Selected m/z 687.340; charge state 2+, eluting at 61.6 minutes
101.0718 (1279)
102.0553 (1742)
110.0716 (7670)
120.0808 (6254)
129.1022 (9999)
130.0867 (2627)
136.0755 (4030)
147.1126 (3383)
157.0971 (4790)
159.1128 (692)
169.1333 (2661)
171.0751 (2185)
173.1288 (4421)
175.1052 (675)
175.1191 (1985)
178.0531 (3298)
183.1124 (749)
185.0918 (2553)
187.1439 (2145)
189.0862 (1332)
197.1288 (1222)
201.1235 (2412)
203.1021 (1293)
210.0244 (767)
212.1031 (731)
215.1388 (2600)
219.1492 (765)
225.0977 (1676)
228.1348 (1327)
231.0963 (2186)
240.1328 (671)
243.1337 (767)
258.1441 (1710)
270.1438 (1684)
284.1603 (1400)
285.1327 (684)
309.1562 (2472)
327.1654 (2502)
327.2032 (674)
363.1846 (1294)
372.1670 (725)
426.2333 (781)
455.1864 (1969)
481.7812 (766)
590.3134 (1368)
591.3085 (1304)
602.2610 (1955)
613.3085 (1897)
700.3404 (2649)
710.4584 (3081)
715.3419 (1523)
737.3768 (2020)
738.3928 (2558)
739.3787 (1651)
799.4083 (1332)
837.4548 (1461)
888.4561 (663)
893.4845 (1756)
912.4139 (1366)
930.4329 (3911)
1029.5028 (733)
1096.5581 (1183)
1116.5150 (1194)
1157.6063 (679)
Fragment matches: 231.0963 y2 +PD; 455.1864 y4 +HS; 602.2610 y5 +F; 715.3419 y6 +I; 930.4329 y8 +SQ; 1029.5028 y9 +V; 1116.5150 y10 +S; 157.0971 b2 +GV; 258.1441 b3 +T; 912.4139 y8-H2O; 240.1328 b3-H2O; 327.1654 b4-H2O; 426.2333 b5-H2O; 129.1022 a2; 372.1670 int. FHS; 101.0718 imm(Q); 110.0716 imm(H); 120.0808 imm(F)
Peptide call: GVTSVSQIFHSPD 0.99
Formula: C60H92N16O21
Protein match: Plasma protease C1 inhibitor (SERPING1, P05155)
Location: 217-229
Organism: Homo sapiens
Residues the ladder does not order: G1-V2, S6-Q7, H10-S11, P12-D13

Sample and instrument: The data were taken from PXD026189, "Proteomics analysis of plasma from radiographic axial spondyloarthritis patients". Source species: Homo sapiens. The sample: material: depleted plasma; time: baseline; treatment: none (pre-treatment); clinical group: axial spondyloarthritis, non-responder. Enzyme: trypsin. Instrument: Q Exactive HF.